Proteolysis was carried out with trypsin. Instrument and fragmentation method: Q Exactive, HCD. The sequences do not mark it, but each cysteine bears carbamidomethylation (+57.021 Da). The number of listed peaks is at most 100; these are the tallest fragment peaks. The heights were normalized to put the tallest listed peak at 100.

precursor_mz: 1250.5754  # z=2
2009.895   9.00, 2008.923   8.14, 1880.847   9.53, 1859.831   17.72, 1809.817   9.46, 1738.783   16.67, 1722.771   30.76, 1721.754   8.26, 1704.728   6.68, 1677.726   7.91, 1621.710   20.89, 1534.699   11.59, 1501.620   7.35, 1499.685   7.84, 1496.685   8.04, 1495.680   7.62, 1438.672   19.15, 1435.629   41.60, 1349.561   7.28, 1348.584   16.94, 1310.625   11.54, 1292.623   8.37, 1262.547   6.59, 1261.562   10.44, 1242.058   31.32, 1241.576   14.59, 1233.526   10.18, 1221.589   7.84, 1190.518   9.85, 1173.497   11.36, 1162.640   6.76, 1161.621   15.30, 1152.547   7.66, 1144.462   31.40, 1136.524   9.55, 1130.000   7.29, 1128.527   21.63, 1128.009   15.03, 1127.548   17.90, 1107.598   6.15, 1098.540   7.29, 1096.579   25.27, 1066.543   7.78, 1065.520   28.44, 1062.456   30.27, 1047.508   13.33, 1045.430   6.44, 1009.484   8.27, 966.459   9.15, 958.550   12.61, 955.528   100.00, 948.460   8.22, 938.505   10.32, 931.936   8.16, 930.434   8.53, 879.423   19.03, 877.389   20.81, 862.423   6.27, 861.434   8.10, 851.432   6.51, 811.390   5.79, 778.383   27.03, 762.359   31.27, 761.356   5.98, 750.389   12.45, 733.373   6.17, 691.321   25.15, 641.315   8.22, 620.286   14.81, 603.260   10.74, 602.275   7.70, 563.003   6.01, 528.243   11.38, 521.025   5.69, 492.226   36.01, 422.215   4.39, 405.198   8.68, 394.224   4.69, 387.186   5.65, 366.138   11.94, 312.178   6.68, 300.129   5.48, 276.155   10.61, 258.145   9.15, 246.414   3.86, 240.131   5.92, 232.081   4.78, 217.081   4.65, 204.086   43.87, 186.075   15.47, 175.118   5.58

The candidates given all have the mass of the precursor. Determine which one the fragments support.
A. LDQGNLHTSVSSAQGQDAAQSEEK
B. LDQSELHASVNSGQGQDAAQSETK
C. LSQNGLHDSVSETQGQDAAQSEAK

A fits best. How many b and y ions does each candidate match? 31 for A, 3 for B and 2 for C.

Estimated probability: 99%
Matched peaks:
217.081 internal SE
258.145 y2-H2O+
276.155 y2+
300.129 internal QGN
387.186 y3-H2O+
405.198 y3+
422.215 internal GNLH
492.226 y4+
528.243 b5+
602.275 y5-H2O+
603.260 y5-NH3+
620.286 y5+
641.315 b6+
691.321 y6+
750.389 a7+
761.356 b7-NH3+
762.359 y7+
778.383 b7+
851.432 a8+
861.434 b8-H2O+
877.389 y8+
879.423 b8+
930.434 y18++
931.936 b19-H2O++
948.460 b9-H2O+
966.459 b9+
1045.430 y10-NH3+
1047.508 b10-H2O+
1062.456 y10+
1065.520 b10+
1128.009 y22-NH3++
1136.524 y22++
1152.547 b11+
1173.497 y11-NH3+
1190.518 y11+
1221.589 b12-H2O+
1241.576 precursor-H2O++
1242.058 precursor-NH3++
1261.562 y12+
1292.623 b13-H2O+
1310.625 b13+
1348.584 y13+
1435.629 y14+
1438.672 b14+
1495.680 b15+
1496.685 b15+ iso1
1534.699 y15+
1621.710 y16+
1704.728 y17-H2O+
1721.754 b17-NH3+
1722.771 y17+
1738.783 b17+
1809.817 b18+
1859.831 y18+
1880.847 b19+
2008.923 b20+